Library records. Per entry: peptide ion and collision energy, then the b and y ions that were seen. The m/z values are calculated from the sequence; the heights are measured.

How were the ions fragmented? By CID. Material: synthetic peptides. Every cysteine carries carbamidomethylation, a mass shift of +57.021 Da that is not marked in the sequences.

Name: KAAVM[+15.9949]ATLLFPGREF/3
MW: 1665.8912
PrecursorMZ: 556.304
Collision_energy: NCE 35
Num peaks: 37
166.086 2 y1
200.139 1 b2
226.119 1 y3 2+
254.629 1 y4 2+
259.144 1 b5 2+
271.176 1 b3
294.662 1 b6 2+
295.129 1 y2
303.156 44 y5 2+
345.186 1 b7 2+
370.245 7 b4
401.728 2 b8 2+
433.232 2 y7 2+
451.230 2 y3
489.774 1 y8 2+
508.251 7 y4
517.280 2 b5
531.804 55 b10 2+
540.298 9 y9 2+
580.331 3 b11 2+
588.317 1 b6
605.304 100 y5
608.842 2 b12 2+
649.334 1 y11 2+
686.892 3 b13 2+
689.365 2 b7
734.387 1 y13 2+
751.413 10 b14 2+
752.373 33 y6
769.905 1 y14 2+
802.449 9 b8
865.457 4 y7
915.533 18 b9
978.541 1 y8
1062.602 13 b10
1079.588 1 y9
1150.625 1 y10

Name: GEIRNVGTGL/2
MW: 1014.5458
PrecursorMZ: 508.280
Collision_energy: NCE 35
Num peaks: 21
187.071 7 b2
189.123 46 y2
290.171 24 y3
300.155 4 b3
335.188 1 b6 2+
347.193 35 y4
363.698 2 b7 2+
414.222 11 b8 2+
415.248 17 y8 2+
442.733 56 b9 2+
446.261 11 y5
456.257 16 b4
479.769 2 y9 2+
560.304 9 y6
570.299 15 b5
669.368 100 b6
716.405 23 y7
726.389 44 b7
827.437 89 b8
829.489 17 y8
884.458 22 b9

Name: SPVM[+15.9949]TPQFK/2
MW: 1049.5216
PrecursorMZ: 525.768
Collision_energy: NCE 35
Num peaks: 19
147.113 1 y1
185.092 11 b2
260.150 2 y4 2+
284.160 20 b3
294.181 16 y2
384.191 4 y6 2+
422.240 5 y3
431.196 26 b4
433.726 43 y7 2+
482.252 100 y8 2+
519.293 61 y4
532.244 5 b5
620.340 86 y5
629.296 5 b6
757.355 10 b7
767.376 79 y6
866.444 37 y7
904.423 16 b8
963.497 1 y8

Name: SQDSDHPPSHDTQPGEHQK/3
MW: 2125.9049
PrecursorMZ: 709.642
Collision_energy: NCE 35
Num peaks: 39
216.098 6 b2
275.171 2 y2
331.125 7 b3
348.177 2 y6 2+
412.206 13 y7 2+
412.230 13 y3
418.157 1 b4
462.730 5 y8 2+
476.194 1 b9 2+
533.184 11 b5
541.273 2 y4
544.723 6 b10 2+
588.773 9 y10 2+
598.294 3 y5
602.237 26 b11 2+
632.289 6 y11 2+
652.761 28 b12 2+
670.243 42 b6
695.347 100 y6
716.790 2 b13 2+
729.342 47 y13 2+
767.295 3 b7
793.827 1 b15 2+
797.871 21 y14 2+
823.406 3 y7
855.385 7 y15 2+
864.348 1 b8
898.901 23 y16 2+
924.453 19 y8
926.878 22 b17 2+
951.380 6 b9
956.414 65 y17 2+
990.907 20 b18 2+
1039.480 10 y9
1088.439 3 b10
1203.466 9 b11
1432.572 2 b13
1457.677 1 y13
1715.689 1 b16

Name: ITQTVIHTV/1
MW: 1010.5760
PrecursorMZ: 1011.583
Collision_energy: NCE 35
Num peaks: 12
343.198 1 b3
356.193 22 y3
444.245 2 b4
469.277 13 y4
543.314 15 b5
568.345 4 y5
656.398 14 b6
669.393 6 y6
793.457 80 b7
797.452 4 y7
894.504 100 b8
898.499 2 y8